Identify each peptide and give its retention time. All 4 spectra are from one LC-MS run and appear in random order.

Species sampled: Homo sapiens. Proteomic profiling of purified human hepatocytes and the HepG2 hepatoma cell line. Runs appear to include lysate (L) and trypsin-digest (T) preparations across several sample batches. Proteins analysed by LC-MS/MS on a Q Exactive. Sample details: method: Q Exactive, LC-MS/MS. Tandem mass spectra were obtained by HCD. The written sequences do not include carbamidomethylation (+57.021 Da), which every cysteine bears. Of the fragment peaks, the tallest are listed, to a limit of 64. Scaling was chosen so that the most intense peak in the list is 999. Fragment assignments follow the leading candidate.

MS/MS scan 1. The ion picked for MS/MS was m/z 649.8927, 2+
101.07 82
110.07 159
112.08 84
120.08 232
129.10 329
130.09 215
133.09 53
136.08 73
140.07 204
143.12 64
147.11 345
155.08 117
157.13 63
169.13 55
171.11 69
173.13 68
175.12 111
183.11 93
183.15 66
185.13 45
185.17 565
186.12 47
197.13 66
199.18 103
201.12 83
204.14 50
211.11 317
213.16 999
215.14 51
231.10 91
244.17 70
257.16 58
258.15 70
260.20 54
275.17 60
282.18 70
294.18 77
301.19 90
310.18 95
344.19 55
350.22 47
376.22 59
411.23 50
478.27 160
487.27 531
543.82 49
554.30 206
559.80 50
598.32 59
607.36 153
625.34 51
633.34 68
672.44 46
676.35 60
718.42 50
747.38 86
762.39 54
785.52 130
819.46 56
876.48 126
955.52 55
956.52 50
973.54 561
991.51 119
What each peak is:
y1 +K 147.11
y2 +Q 275.17
y3 +T 376.22
y6 +TQL 718.42
y7 +T 819.46
y8 +G 876.48
y9 +P 973.54
y9^2 487.27
y10^2 +I 543.82
b2 +VL 213.16
y1-H2O 129.10
y1-NH3 130.09
y2-H2O 257.16
y2-NH3 258.15
y9-H2O 955.52
y9-NH3 956.52
y9-H2O^2 478.27
a2 185.17
internal PG 155.08
internal LT-H2O 197.13
internal LT 215.14
internal PGTTQL 598.32
Imm-Q 101.07
Candidate: VLIPGTTQLTQK, probability 99%
Elution time: 91.9 minutes

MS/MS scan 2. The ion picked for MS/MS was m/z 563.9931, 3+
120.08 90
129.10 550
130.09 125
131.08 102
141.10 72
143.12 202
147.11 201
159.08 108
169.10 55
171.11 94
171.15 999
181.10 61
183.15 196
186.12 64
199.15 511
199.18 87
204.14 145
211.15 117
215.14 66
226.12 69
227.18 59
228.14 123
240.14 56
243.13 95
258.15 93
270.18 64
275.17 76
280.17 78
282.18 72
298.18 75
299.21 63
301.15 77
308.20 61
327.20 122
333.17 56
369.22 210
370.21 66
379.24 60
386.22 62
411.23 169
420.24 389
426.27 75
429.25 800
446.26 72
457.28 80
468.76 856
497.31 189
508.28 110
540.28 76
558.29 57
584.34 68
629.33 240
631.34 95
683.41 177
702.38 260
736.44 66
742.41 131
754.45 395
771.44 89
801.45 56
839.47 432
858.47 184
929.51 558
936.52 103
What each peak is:
y1 +K 147.11
y2 +G 204.14
y3 +A 275.17
y5 +PG 429.25
y6 +E 558.29
y7 +A 629.33
y8 +L 742.41
y9 +P 839.47
y9^2 420.24
y10 +P 936.52
y10^2 468.76
b2 +SA 159.08
b3 +V 258.15
b6 +KPT 584.34
b7 +V 683.41
b8 +A 754.45
y1-H2O 129.10
y1-NH3 130.09
y2-H2O 186.12
y6-H2O 540.28
y9-H2O^2 411.23
b3-H2O 240.14
b4-NH3 369.22
b8-H2O 736.44
a2 131.08
internal AP-CO 141.10
internal AV-CO 143.12
internal AP 169.10
internal AV 171.11
internal PL-CO 183.15
internal PL 211.15
internal PGA 226.12
internal PTV-H2O 280.17
internal PLA 282.18
internal PTV 298.18
internal AVK 299.21
internal PPL 308.20
internal KPT 327.20
internal APPL 379.24
internal PPLAE 508.28
Candidate: SAVKPTVAPPLAEPGAGK, probability 99%
Elution time: 63.2 minutes

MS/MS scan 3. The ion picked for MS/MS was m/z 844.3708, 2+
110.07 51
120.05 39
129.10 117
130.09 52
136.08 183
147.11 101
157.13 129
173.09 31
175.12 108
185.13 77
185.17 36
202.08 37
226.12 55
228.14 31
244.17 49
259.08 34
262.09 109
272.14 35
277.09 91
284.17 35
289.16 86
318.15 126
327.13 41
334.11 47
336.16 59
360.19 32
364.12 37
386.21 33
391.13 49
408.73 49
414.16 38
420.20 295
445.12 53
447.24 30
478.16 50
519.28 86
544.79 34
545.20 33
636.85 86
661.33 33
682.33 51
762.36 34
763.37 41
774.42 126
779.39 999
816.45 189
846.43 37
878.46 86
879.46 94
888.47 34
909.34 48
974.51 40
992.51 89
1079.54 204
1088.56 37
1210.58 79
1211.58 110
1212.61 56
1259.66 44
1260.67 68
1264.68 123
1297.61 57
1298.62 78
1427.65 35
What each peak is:
y1 +R 175.12
y2 +N 289.16
y3 +M 420.20
y4 +V 519.28
y5 +Y 682.33
y6 +P 779.39
y7 +V 878.46
y8 +N 992.51
y9 +S 1079.54
y10 +M 1210.58
y11 +S 1297.61
b3 +GGM[Oxidation] 262.09
b4 +E 391.13
b5 +S 478.16
b9 909.34
y2-NH3 272.14
y6-NH3 762.36
b4-CH4SO 327.13
b5-CH4SO 414.16
b6-CH4SO 545.20
internal SN 202.08
internal M[Oxidation]E-H2O 259.08
internal M[Oxidation]E 277.09
internal GM[Oxidation]E 334.11
internal VPY 360.19
internal M[Oxidation]ES 364.12
Imm-Y 136.08
y7 M+1 879.46
y10 M+1 1211.58
y11 M+1 1298.62
Candidate: GGM[Oxidation]ESMSNVPYVMNR, probability 99%
Elution time: 89.4 minutes

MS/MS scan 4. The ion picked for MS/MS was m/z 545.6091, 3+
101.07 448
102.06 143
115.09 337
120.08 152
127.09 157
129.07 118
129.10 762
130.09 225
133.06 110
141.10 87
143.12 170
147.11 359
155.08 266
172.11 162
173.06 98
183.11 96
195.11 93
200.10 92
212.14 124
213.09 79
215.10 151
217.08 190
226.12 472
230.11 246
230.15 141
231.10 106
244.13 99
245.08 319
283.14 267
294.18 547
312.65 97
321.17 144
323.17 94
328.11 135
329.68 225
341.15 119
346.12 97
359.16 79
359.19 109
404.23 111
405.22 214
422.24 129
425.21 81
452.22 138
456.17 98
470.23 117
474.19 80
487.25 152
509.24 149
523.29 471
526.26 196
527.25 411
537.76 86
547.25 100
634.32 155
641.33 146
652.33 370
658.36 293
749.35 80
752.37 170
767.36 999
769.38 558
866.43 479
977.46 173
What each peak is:
y1 +K 147.11
y2 +F 294.18
y3 +Q 422.24
y4 +T 523.29
y5 +E 652.33
y6 +D 767.36
y7 +V 866.43
b2 +KT 230.15
b3 +E 359.19
b4 +Q 487.25
b4^2 244.13
b6 +GP 641.33
b6^2 321.17
b7 +Q 769.38
y1-H2O 129.10
y1-NH3 130.09
y3-H2O 404.23
y3-NH3 405.22
y5-H2O 634.32
y6-H2O 749.35
y7-NH3^2 425.21
y8-NH3 977.46
y9-NH3^2 537.76
b2-H2O 212.14
b4-NH3 470.23
b5-H2O 526.26
b5-NH3 527.25
b6-NH3^2 312.65
b7-NH3 752.37
internal GP-CO 127.09
internal GP 155.08
internal TE-H2O 213.09
internal VD 215.10
internal DE-CO 217.08
internal PQ 226.12
internal TQ 230.11
internal TE 231.10
internal DE 245.08
internal QGP 283.14
internal DET-H2O 328.11
internal TEQ-H2O 341.15
internal DET 346.12
internal TEQ 359.16
internal DETQ 474.19
Imm-Q 101.07
Imm-E 102.06
Imm-F 120.08
Candidate: KTEQGPQVDETQFK, probability 99%
Elution time: 36.6 minutes